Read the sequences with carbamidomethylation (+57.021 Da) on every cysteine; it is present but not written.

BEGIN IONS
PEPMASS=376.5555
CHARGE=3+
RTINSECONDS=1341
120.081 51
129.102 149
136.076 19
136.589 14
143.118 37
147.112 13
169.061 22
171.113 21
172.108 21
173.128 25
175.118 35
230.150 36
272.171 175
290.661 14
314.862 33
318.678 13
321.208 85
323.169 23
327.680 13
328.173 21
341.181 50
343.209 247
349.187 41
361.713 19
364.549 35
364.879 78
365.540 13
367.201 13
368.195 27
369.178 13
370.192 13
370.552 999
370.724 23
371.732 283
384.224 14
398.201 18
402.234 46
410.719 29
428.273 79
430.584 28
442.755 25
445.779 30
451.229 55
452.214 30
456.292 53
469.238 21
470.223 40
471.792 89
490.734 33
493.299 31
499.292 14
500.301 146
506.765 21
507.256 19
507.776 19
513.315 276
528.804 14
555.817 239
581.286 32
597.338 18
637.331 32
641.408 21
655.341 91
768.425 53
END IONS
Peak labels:
ion	m/z
y1	175.118
y2	272.171
y2++	136.589
y3	343.209
y3++	172.108
y4	456.292
y5	513.315
y6	641.408
y6++	321.208
y7++	371.732
y8++	428.273
y9++	471.792
y9+++	314.862
y10++	500.301
b2-NH3	169.061
b4-H2O	368.195
b4-NH3	369.178
b5-H2O	469.238
b5-NH3	470.223
b6-H2O	597.338
b7-NH3	655.341
b7-H2O++	327.680
b7-NH3++	328.173
b8-NH3	768.425
b8-H2O++	384.224
prec-H2O+++	370.552
int(GL-CO)	143.118
int(GL)	171.113
int(TK)	230.150
Candidate: QGSLTKGLAPR
Chance of being right: 0.99
Modifications: none
Cleavages seen: 10 of 10
Order taken from the database: none

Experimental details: The sample: run type: standard. Fragmentation was carried out by HCD. The peptides are synthetic standards.